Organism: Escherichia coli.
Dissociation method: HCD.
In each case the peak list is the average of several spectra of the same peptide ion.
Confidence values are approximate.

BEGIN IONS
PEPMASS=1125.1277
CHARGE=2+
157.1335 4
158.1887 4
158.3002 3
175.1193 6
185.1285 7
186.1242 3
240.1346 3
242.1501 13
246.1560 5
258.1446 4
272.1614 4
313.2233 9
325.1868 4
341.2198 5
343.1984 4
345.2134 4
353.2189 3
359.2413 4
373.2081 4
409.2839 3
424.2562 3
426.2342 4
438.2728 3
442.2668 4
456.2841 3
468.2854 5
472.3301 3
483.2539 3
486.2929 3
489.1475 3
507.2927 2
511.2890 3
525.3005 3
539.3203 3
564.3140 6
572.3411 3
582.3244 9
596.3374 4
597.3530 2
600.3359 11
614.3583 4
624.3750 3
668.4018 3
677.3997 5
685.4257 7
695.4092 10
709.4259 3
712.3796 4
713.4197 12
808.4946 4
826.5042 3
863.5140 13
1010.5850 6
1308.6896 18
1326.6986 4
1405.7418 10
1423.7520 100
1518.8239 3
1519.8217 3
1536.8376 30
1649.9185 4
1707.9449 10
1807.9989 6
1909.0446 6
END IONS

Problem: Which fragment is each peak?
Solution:
m/z 175.1193: y1+ +R
m/z 246.1560: y2+ +A
m/z 359.2413: y3+ +I
m/z 863.5140: y7+
m/z 1010.5850: y8+ +F
m/z 1326.6986: y10+ +W(ox)N
m/z 1423.7520: y11+ +P
m/z 712.3796: y11++
m/z 1536.8376: y12+ +L
m/z 1649.9185: y13+ +I
m/z 1807.9989: y15+ +TG
m/z 1909.0446: y16+ +T
m/z 185.1285: b2+ +AL
m/z 242.1501: b3+ +G
m/z 341.2198: b4+ +V
m/z 442.2668: b5+ +T
m/z 600.3359: b7+ +TG
m/z 713.4197: b8+ +I
m/z 826.5042: b9+ +L
m/z 1519.8217: y12-NH3+
m/z 424.2562: b5-H2O+
m/z 525.3005: b6-H2O+
m/z 582.3244: b7-H2O+
m/z 695.4092: b8-H2O+
m/z 808.4946: b9-H2O+
m/z 157.1335: a2+
m/z 313.2233: a4+
m/z 572.3411: a7+
m/z 685.4257: a8+
m/z 240.1346: GVT-H2O internal
m/z 258.1446: GVT internal
m/z 272.1614: TGI internal
m/z 373.2081: TTGI internal

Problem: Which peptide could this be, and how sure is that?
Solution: ALGVTTGILPW(ox)NFPFFLIAR, 98%

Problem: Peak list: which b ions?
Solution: b2, b3, b4, b5, b7, b8 and b9.

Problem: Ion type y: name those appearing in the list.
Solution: y1, y2, y3, y7, y8, y10, y11, y12, y13, y15 and y16.

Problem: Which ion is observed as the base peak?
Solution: The ion observed at m/z 1423.7520 is y11+. It represents the last 11 residues (PWNFPFFLIAR), charge 1+.

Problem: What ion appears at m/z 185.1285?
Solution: That's b2+ at m/z 185.1285, in other words the first 2 residues (AL), charge 1+.